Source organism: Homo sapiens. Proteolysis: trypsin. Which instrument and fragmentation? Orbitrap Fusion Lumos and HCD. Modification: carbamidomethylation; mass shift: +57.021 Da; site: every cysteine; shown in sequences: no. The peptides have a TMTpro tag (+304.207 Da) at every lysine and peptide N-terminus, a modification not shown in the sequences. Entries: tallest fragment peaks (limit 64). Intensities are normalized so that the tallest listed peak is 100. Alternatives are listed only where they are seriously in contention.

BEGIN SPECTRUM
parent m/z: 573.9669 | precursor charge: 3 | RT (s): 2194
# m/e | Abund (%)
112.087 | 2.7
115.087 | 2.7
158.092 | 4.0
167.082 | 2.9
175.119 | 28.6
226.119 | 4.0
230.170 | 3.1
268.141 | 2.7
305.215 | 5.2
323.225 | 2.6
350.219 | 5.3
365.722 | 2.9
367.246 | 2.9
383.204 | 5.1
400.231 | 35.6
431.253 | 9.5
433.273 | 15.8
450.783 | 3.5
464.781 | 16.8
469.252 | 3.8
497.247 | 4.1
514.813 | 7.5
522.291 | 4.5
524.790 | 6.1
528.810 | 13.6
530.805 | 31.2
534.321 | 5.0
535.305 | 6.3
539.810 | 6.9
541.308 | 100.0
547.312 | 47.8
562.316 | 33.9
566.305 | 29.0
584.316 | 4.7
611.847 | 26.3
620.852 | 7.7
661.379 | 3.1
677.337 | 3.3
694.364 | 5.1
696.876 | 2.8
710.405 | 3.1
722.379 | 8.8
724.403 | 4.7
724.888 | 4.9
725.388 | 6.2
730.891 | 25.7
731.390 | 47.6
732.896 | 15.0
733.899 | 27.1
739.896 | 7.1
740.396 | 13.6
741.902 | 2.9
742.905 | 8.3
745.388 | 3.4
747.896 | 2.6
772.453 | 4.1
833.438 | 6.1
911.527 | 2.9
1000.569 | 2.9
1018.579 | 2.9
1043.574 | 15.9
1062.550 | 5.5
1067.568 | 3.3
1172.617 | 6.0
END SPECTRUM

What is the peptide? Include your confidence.
QEPLRQPS[+79.9663]PQR (very high)

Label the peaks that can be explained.
112.087 → imm(R-17)
158.092 → y1-17
175.119 → y1
226.119 → int. QP
305.215 → tag ion
367.246 → int. PLR
383.204 → y3-17
400.231 → y3
433.273 → b1
464.781 → b5^2+
469.252 → y4-98
528.810 → b6^2+
530.805 → y9-98^2+
534.321 → a2
541.308 → precursor-98^3+
562.316 → b2
566.305 → y5-98
611.847 → b8-98^2+
694.364 → y6-98
724.403 → b10-98^2+
772.453 → b4
911.527 → b5-17

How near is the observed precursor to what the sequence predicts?
Theoretical m/z = 573.9669, thus error = -0.1 ppm.

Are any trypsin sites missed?
1 found, after R5.